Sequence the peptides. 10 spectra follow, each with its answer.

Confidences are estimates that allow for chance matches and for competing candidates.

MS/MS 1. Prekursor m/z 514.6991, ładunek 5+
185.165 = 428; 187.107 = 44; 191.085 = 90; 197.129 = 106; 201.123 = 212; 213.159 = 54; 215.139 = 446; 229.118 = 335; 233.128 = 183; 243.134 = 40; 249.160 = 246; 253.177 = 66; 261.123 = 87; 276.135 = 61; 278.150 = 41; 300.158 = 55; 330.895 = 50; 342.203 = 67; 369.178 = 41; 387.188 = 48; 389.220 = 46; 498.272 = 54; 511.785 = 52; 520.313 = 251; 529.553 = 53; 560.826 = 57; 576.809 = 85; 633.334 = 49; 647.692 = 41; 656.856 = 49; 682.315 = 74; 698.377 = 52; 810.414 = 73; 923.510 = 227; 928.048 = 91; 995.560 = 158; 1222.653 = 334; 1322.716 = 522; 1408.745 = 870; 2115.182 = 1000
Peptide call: LVEIPYKTFKELLAEFKPYIK
ID confidence: 90%
Bonds covered: 6 of 20 | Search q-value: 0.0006
Identified fragments:
| m/z | ion |
|---|---|
| 185.165 | a2 |
| 213.159 | b2 |
| 342.203 | b3 |
| 389.220 | int PYK |
| 520.313 | y4 |
| 928.048 | y15++ |
| 995.560 | y8 |
| 2115.182 | y17 |

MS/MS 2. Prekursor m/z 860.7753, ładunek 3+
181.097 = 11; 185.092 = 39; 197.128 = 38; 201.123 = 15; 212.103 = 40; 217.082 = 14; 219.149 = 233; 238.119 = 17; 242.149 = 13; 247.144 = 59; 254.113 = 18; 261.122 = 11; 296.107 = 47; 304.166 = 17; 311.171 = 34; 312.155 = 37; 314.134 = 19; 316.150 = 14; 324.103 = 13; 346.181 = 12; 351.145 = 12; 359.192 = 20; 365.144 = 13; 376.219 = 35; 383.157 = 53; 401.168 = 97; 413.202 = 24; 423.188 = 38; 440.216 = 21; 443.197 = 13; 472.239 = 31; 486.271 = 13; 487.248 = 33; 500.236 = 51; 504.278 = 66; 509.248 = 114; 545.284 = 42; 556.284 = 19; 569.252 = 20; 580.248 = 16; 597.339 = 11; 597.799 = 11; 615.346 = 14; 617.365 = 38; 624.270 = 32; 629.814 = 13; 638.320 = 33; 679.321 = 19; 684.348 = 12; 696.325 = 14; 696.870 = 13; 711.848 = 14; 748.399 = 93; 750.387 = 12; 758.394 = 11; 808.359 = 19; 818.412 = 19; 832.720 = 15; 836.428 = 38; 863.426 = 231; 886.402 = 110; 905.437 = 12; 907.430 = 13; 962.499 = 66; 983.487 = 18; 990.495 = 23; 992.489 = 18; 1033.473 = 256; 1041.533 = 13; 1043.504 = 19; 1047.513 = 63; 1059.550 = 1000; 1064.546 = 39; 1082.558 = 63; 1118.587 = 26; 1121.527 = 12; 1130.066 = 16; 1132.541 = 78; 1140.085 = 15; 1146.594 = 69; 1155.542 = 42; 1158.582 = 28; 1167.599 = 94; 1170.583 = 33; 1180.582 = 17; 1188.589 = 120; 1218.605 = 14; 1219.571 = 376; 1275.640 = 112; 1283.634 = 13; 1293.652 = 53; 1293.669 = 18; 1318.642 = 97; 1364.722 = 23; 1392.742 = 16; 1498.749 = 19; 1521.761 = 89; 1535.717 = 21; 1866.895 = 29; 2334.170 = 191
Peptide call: VFGPTLVGHSSPNVEPVDMLQQTK
ID confidence: 99%
Bonds covered: 15 of 23 | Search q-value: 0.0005
Identified fragments:
| m/z | ion |
|---|---|
| 185.092 | int SP |
| 197.128 | int PV |
| 212.103 | int PN |
| 219.149 | a2 |
| 242.149 | int LQ |
| 247.144 | b2 |
| 304.166 | b3 |
| 311.171 | int PNV |
| 312.155 | int PVD |
| 359.192 | y3-NH3 |
| 376.219 | y3 |
| 440.216 | int PNVE |
| 443.197 | int PVDM |
| 486.271 | y4-H2O |
| 487.248 | y4-NH3 |
| 504.278 | y4 |
| 597.339 | b6-H2O |
| 615.346 | b6 |
| 617.365 | y5 |
| 638.320 | b13-H2O++ |
| 696.870 | b14++ |
| 748.399 | y6 |
| 863.426 | y7 |
| 905.437 | y16++ |
| 962.499 | y8 |
| 983.487 | y18++ |
| 1041.533 | y9-H2O |
| 1059.550 | y9 |
| 1064.546 | b11-H2O |
| 1082.558 | b11 |
| 1130.066 | y21-H2O++ |
| 1158.582 | b22-NH3++ |
| 1167.599 | y22++ |
| 1170.583 | y10-H2O |
| 1188.589 | y10 |
| 1275.640 | b13-H2O |
| 1293.652 | b13 |
| 1364.722 | a14 |
| 1392.742 | b14 |
| 1498.749 | y13 |
| 1521.761 | b15 |
| 1866.895 | y17 |
| 2334.170 | y22 |

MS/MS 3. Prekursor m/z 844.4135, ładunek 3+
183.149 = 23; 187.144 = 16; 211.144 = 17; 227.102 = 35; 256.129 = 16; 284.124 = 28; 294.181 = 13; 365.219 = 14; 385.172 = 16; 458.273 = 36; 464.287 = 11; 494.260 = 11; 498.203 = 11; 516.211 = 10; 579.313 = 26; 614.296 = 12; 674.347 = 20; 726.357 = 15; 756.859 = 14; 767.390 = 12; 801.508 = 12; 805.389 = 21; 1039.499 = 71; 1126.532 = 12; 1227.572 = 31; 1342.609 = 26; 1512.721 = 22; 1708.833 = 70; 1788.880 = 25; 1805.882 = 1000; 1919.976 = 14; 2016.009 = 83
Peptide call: MTGPEPLPPVAVDTSPHMSEPVSR
ID confidence: 90%
Bonds covered: 11 of 23 | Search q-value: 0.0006
Identified fragments:
| m/z | ion |
|---|---|
| 183.149 | int PL-CO |
| 211.144 | int PL |
| 227.102 | int PE |
| 256.129 | int TGP |
| 284.124 | int GPE |
| 294.181 | int PPV |
| 365.219 | int PPVA |
| 385.172 | int TGPE |
| 458.273 | y4 |
| 464.287 | int PPVAV |
| 498.203 | b5-H2O |
| 516.211 | b5 |
| 579.313 | int PPVAVD |
| 614.296 | y11++ |
| 674.347 | y6 |
| 726.357 | b7 |
| 756.859 | y14++ |
| 805.389 | y7 |
| 1039.499 | y9 |
| 1126.532 | y10 |
| 1227.572 | y11 |
| 1342.609 | y12 |
| 1512.721 | y14 |
| 1708.833 | y16 |
| 1805.882 | y17 |
| 2016.009 | y19 |

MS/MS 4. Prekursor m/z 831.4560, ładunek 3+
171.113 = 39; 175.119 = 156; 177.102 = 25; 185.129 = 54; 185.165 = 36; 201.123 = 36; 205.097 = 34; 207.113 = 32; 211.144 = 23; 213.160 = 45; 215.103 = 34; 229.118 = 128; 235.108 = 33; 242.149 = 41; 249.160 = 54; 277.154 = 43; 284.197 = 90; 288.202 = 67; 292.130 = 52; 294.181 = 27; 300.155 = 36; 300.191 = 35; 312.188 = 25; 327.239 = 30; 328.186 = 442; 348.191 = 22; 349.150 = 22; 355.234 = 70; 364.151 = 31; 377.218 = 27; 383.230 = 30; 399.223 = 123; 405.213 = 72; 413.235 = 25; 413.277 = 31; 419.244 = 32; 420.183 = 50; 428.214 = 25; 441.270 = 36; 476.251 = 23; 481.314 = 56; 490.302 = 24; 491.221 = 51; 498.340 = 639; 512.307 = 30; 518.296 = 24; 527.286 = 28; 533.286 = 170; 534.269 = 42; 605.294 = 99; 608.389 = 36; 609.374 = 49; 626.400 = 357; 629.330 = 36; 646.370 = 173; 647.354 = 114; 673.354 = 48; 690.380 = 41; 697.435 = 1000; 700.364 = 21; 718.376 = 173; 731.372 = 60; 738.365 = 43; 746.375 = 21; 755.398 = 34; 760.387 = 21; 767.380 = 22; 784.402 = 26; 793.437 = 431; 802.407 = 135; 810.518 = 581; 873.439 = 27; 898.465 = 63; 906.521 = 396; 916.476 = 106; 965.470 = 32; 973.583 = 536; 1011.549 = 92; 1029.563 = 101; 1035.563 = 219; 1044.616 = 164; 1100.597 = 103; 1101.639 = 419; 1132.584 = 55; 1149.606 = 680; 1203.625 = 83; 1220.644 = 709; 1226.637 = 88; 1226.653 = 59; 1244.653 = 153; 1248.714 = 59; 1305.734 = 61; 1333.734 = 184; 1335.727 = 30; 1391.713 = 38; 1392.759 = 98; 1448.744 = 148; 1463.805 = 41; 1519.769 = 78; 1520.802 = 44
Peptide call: IGIAYEAPTLASGFGAYLAQPLLR
ID confidence: 99%
Bonds covered: 19 of 23 | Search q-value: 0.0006
Identified fragments:
| m/z | ion |
|---|---|
| 171.113 | b2 |
| 175.119 | y1 |
| 177.102 | int GF-CO |
| 185.129 | int IA |
| 205.097 | int GF |
| 207.113 | int AY-CO |
| 211.144 | int PL |
| 235.108 | int AY |
| 242.149 | int GIA |
| 249.160 | int YL-CO |
| 277.154 | int YL |
| 284.197 | b3 |
| 288.202 | y2 |
| 292.130 | int SGF |
| 327.239 | a4 |
| 348.191 | int IAY |
| 349.150 | int SGFG |
| 355.234 | b4 |
| 364.151 | int AYE |
| 383.230 | int APTL |
| 405.213 | int GIAY |
| 476.251 | int YLAQ |
| 481.314 | y4-NH3 |
| 490.302 | a5 |
| 498.340 | y4 |
| 518.296 | b5 |
| 527.286 | int PTLASG |
| 609.374 | y5-NH3 |
| 626.400 | y5 |
| 629.330 | b6-H2O |
| 690.380 | a7 |
| 697.435 | y6 |
| 700.364 | b7-H2O |
| 718.376 | b7 |
| 810.518 | y7 |
| 898.465 | b9-H2O |
| 916.476 | b9 |
| 973.583 | y8 |
| 1011.549 | b10-H2O |
| 1029.563 | b10 |
| 1044.616 | y9 |
| 1100.597 | b11 |
| 1101.639 | y10 |
| 1226.637 | b13-H2O |
| 1244.653 | b13 |
| 1248.714 | y11 |
| 1305.734 | y12 |
| 1391.713 | b14 |
| 1392.759 | y13 |
| 1448.744 | b15 |
| 1463.805 | y14 |
| 1519.769 | b16 |

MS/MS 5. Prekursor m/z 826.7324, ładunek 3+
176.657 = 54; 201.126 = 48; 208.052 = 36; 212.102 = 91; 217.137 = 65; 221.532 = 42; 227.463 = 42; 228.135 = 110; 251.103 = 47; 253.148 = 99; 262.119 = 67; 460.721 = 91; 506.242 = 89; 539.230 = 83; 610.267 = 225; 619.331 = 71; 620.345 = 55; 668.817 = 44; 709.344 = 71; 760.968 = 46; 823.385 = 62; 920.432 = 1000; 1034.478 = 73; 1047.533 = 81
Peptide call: LMFNIISSIFDYNPNVATC[+57.0215]MK
ID confidence: 90%
Bonds covered: 8 of 20 | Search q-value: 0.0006
Identified fragments:
| m/z | ion |
|---|---|
| 201.126 | int IS |
| 212.102 | int NP |
| 217.137 | a2 |
| 228.135 | int NI |
| 262.119 | int FN |
| 460.721 | y8++ |
| 506.242 | b4 |
| 539.230 | y4 |
| 610.267 | y5 |
| 619.331 | b5 |
| 709.344 | y6 |
| 823.385 | y7 |
| 920.432 | y8 |
| 1034.478 | y9 |

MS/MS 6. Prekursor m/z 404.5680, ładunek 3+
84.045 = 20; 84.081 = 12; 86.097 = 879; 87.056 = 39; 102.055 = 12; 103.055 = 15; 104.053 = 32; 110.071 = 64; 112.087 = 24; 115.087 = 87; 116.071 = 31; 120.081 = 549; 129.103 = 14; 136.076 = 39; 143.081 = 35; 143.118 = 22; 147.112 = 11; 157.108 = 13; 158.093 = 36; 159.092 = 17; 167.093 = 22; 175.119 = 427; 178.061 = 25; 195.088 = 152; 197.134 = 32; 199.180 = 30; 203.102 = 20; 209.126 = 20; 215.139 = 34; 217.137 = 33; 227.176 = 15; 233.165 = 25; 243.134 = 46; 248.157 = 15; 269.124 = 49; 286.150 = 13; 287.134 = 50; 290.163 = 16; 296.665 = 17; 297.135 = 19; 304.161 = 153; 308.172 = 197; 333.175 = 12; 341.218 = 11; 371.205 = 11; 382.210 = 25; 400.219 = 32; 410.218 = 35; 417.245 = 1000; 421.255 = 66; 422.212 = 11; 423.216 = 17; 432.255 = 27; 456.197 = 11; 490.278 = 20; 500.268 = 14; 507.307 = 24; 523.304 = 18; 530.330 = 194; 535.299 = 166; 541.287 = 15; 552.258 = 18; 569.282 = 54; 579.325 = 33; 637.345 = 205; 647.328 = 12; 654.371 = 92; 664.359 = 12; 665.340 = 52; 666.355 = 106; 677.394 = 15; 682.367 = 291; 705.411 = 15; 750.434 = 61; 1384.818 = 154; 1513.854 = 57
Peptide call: GHLLNFIIER
ID confidence: 99%
Bonds covered: 8 of 9 | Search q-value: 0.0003
Identified fragments:
| m/z | ion |
|---|---|
| 84.045 | E-H2O immonium |
| 86.097 | L/I immonium |
| 87.056 | N immonium |
| 102.055 | E immonium |
| 110.071 | H immonium |
| 112.087 | R-NH3 immonium |
| 120.081 | F immonium |
| 157.108 | y1-H2O |
| 158.093 | y1-NH3 |
| 167.093 | a2 |
| 175.119 | y1 |
| 195.088 | b2 |
| 199.180 | int LL-CO |
| 209.126 | y3++ |
| 215.139 | int IE-CO |
| 227.176 | int LL |
| 243.134 | int IE |
| 286.150 | y2-H2O |
| 287.134 | y2-NH3 |
| 290.163 | b3-H2O |
| 304.161 | y2 |
| 308.172 | b3 |
| 333.175 | b6-NH3++ |
| 341.218 | int LLN |
| 400.219 | y3-NH3 |
| 417.245 | y3 |
| 421.255 | b4 |
| 507.307 | a5 |
| 530.330 | y4 |
| 535.299 | b5 |
| 654.371 | a6 |
| 664.359 | b6-H2O |
| 665.340 | b6-NH3 |
| 677.394 | y5 |
| 682.367 | b6 |

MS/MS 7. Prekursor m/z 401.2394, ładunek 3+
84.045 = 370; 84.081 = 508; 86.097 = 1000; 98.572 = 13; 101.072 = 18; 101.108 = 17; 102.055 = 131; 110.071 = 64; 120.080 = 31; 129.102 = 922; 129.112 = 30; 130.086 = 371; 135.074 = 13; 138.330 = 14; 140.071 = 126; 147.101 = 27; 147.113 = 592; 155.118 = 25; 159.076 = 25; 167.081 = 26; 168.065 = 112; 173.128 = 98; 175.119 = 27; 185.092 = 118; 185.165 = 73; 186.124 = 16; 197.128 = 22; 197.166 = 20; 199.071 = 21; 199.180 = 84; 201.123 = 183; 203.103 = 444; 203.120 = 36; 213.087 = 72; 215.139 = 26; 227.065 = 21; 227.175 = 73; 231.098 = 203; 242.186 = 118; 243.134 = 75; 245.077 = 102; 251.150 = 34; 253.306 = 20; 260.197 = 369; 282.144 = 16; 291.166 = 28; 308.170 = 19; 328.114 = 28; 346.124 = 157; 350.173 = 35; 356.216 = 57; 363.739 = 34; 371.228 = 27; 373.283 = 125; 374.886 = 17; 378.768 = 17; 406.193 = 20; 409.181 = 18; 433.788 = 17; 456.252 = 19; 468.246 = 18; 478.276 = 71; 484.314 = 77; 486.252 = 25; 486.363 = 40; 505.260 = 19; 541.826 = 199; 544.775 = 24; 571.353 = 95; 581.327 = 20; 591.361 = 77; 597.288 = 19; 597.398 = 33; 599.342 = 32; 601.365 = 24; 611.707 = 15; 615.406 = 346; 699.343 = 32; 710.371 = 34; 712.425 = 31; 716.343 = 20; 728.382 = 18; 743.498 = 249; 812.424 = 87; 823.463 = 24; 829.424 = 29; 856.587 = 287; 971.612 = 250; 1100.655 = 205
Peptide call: TEDLKEIILK
ID confidence: 99%
Bonds covered: 9 of 9 | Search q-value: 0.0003
Identified fragments:
| m/z | ion |
|---|---|
| 84.045 | E-H2O immonium |
| 84.081 | K-NH3 immonium |
| 86.097 | L/I immonium |
| 101.108 | K immonium |
| 102.055 | E immonium |
| 129.102 | y1-H2O |
| 130.086 | y1-NH3 |
| 147.113 | y1 |
| 199.180 | int II-CO |
| 203.103 | a2 |
| 213.087 | b2-H2O |
| 215.139 | int EI-CO |
| 227.065 | int ED-H2O |
| 227.175 | int II |
| 231.098 | b2 |
| 242.186 | y2-H2O |
| 243.134 | int EI |
| 245.077 | int ED |
| 260.197 | y2 |
| 328.114 | b3-H2O |
| 346.124 | b3 |
| 356.216 | int EII |
| 363.739 | y6-NH3++ |
| 371.228 | int LKE |
| 373.283 | y3 |
| 484.314 | int LKEI |
| 486.252 | int EDLK |
| 486.363 | y4 |
| 541.826 | y9-H2O++ |
| 597.398 | y5-H2O |
| 615.406 | y5 |
| 716.343 | b6 |
| 743.498 | y6 |
| 829.424 | b7 |
| 856.587 | y7 |
| 971.612 | y8 |
| 1100.655 | y9 |

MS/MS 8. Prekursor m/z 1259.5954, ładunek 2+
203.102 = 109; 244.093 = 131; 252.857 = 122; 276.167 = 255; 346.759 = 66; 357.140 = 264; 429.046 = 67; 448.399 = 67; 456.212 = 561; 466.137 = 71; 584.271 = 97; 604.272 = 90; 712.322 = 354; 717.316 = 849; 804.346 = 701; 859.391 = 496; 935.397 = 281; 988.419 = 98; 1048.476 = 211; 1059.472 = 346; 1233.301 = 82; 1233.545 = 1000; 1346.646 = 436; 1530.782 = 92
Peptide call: [+42.0106]-ADQVQQFEALIGQLMSPDNDTR
ID confidence: 99%
Bonds covered: 14 of 21 | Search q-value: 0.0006
Identified fragments:
| m/z | ion |
|---|---|
| 244.093 | int DQ |
| 276.167 | y2 |
| 357.140 | b3 |
| 456.212 | b4 |
| 584.271 | b5 |
| 712.322 | b6 |
| 717.316 | y6 |
| 804.346 | y7 |
| 859.391 | b7 |
| 935.397 | y8 |
| 988.419 | b8 |
| 1048.476 | y9 |
| 1059.472 | b9 |
| 1233.545 | y11 |
| 1346.646 | y12 |
| 1530.782 | y14 |

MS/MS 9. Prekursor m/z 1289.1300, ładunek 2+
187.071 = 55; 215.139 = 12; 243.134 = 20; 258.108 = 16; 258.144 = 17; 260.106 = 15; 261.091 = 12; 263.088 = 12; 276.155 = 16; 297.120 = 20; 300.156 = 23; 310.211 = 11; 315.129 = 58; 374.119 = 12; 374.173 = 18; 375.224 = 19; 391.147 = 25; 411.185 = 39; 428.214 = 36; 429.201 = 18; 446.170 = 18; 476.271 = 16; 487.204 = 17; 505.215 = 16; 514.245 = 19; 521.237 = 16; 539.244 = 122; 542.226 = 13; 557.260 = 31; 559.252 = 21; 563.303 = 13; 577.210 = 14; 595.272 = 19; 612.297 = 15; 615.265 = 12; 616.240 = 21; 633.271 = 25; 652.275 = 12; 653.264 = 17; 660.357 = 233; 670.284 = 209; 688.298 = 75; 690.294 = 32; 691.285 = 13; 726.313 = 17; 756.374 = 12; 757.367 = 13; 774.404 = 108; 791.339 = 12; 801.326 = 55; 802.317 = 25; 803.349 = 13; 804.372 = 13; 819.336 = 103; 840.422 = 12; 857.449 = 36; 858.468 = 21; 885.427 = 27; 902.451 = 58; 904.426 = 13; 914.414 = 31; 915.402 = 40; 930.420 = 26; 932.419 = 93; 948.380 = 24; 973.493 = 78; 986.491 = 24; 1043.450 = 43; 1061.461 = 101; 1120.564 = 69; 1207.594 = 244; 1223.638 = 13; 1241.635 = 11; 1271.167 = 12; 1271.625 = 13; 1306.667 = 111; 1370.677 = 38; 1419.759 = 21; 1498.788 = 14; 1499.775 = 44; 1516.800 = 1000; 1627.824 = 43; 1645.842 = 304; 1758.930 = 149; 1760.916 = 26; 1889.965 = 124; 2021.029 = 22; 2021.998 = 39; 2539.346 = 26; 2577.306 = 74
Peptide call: ELGEQMMLEPIVSFAQNPSTVEK
ID confidence: 99%
Bonds covered: 20 of 22 | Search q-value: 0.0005
Identified fragments:
| m/z | ion |
|---|---|
| 187.071 | int GE |
| 215.139 | a2 |
| 243.134 | b2 |
| 258.108 | int EQ |
| 258.144 | y2-H2O |
| 260.106 | int QM |
| 263.088 | int MM |
| 276.155 | y2 |
| 297.120 | int GEQ-H2O |
| 300.156 | b3 |
| 310.211 | int PIV |
| 315.129 | int GEQ |
| 374.173 | int MLE |
| 375.224 | y3 |
| 391.147 | int QMM |
| 411.185 | b4-H2O |
| 428.214 | int LGEQ |
| 429.201 | b4 |
| 446.170 | int GEQM |
| 476.271 | y4 |
| 505.215 | int MMLE |
| 539.244 | b5-H2O |
| 557.260 | b5 |
| 563.303 | y5 |
| 660.357 | y6 |
| 670.284 | b6-H2O |
| 688.298 | b6 |
| 757.367 | y7-NH3 |
| 774.404 | y7 |
| 791.339 | a7 |
| 801.326 | b7-H2O |
| 802.317 | b7-NH3 |
| 819.336 | b7 |
| 885.427 | y8-NH3 |
| 902.451 | y8 |
| 904.426 | a8 |
| 914.414 | b8-H2O |
| 915.402 | b8-NH3 |
| 932.419 | b8 |
| 973.493 | y9 |
| 1043.450 | b9-H2O |
| 1061.461 | b9 |
| 1120.564 | y10 |
| 1207.594 | y11 |
| 1306.667 | y12 |
| 1370.677 | b12 |
| 1419.759 | y13 |
| 1498.788 | y14-H2O |
| 1499.775 | y14-NH3 |
| 1516.800 | y14 |
| 1627.824 | y15-H2O |
| 1645.842 | y15 |
| 1758.930 | y16 |
| 1889.965 | y17 |
| 2021.029 | y18 |

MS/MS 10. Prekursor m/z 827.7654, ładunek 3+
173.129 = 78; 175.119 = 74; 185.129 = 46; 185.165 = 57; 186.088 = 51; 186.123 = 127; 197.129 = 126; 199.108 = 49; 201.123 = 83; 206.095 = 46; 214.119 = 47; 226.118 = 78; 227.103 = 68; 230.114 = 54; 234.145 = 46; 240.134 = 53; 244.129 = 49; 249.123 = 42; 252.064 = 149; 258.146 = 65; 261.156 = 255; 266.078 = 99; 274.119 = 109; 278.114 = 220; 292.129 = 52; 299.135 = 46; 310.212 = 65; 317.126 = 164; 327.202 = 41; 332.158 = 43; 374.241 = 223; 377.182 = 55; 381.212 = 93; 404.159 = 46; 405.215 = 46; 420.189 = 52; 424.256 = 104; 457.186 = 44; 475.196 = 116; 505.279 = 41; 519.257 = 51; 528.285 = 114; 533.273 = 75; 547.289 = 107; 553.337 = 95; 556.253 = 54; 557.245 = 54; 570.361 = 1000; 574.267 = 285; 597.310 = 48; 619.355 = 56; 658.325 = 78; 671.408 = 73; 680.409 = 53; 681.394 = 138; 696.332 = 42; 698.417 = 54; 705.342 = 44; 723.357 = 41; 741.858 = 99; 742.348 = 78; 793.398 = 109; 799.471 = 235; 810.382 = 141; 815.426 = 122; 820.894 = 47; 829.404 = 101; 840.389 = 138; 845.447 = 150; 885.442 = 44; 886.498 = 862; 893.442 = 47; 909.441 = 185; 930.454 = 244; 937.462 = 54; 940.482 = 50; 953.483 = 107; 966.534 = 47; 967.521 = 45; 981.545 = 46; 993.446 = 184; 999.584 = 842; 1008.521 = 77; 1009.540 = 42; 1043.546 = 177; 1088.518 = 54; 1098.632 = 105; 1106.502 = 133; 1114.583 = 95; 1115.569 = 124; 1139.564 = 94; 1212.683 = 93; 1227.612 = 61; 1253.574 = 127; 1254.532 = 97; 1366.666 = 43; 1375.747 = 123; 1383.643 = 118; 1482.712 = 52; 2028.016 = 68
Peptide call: MGQSAVSFQGLYNVLSTQPVLNK
ID confidence: 99%
Bonds covered: 15 of 22 | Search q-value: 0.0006
Identified fragments:
| m/z | ion |
|---|---|
| 173.129 | int LS-CO |
| 186.088 | int GQ |
| 186.123 | int NV-CO |
| 197.129 | int PV |
| 201.123 | int LS |
| 214.119 | int NV |
| 226.118 | int QP |
| 230.114 | int TQ |
| 240.134 | int SAV-H2O |
| 244.129 | y2-NH3 |
| 258.146 | int SAV |
| 261.156 | y2 |
| 278.114 | int YN |
| 310.212 | int PVL |
| 317.126 | b3 |
| 327.202 | int NVL |
| 374.241 | y3 |
| 377.182 | int YNV |
| 404.159 | b4 |
| 405.215 | int AVSF |
| 420.189 | int SFQG |
| 424.256 | int PVLN |
| 457.186 | b5-H2O |
| 475.196 | b5 |
| 553.337 | y5-NH3 |
| 556.253 | b6-H2O |
| 557.245 | b6-NH3 |
| 570.361 | y5 |
| 574.267 | b6 |
| 681.394 | y6-NH3 |
| 698.417 | y6 |
| 799.471 | y7 |
| 886.498 | y8 |
| 993.446 | b10 |
| 999.584 | y9 |
| 1088.518 | b11-H2O |
| 1212.683 | y11 |
| 1375.747 | y12 |
| 1383.643 | b13 |
| 1482.712 | b14 |

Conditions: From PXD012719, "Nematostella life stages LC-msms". Taxon: Nematostella vectensis. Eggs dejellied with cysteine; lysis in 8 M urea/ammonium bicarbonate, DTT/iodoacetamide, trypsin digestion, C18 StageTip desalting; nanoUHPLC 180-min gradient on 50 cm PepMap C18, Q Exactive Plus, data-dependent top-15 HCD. Protease for the digest: trypsin. Note that fragments of known charge are reported as if singly charged.